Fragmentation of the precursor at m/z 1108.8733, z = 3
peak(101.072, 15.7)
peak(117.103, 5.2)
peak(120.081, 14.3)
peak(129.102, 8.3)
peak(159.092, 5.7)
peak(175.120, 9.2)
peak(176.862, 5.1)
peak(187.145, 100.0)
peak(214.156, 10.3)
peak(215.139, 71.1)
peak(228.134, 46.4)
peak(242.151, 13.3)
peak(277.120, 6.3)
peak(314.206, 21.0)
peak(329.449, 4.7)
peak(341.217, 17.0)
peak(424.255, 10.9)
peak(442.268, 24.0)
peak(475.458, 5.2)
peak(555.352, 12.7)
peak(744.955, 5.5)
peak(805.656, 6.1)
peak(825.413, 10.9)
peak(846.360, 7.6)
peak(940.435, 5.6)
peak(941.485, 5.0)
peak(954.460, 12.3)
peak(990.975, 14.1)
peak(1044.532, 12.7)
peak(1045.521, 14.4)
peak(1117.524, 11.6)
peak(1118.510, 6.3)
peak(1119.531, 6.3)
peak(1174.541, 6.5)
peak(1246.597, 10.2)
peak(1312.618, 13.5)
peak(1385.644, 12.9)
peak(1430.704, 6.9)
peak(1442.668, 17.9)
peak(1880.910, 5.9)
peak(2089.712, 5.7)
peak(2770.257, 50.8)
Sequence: TIVQLFEEQAANTPDHTALQYEGESLTYR [90%]
Monoisotopic mass: 3323.5946 Da
Protein: Surfactin synthase subunit 1 (srfAA, P27206)
Position in protein: 1506-1534
Neutral mass: 3323.598 Da
Stretches of unproven order: T1-I2, F6-N12, P14-Q20, G23-Y28
Peak labels:
- 175.120: y1
- 825.413: y7
- 954.460: y8
- 1117.524: y9
- 940.435: y16^2
- 990.975: y17^2
- 2770.257: y24
- 1385.644: y24^2
- 215.139: b2
- 314.206: b3
- 442.268: b4
- 555.352: b5
- 1174.541: y21-17^2
- 424.255: b4-18
- 187.145: a2
- 214.156: internal-QL-28
- 228.134: internal-VQ
- 242.151: internal-QL
- 277.120: internal-FE
- 341.217: internal-IVQ
- 101.072: imm. Q
- 120.081: imm. F

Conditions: The sample was sourced from Bacillus subtilis subsp. subtilis str. 168. Sample details: strain: 168. Protease for the digest: trypsin. The experiment used Q Exactive as its mass spectrometer.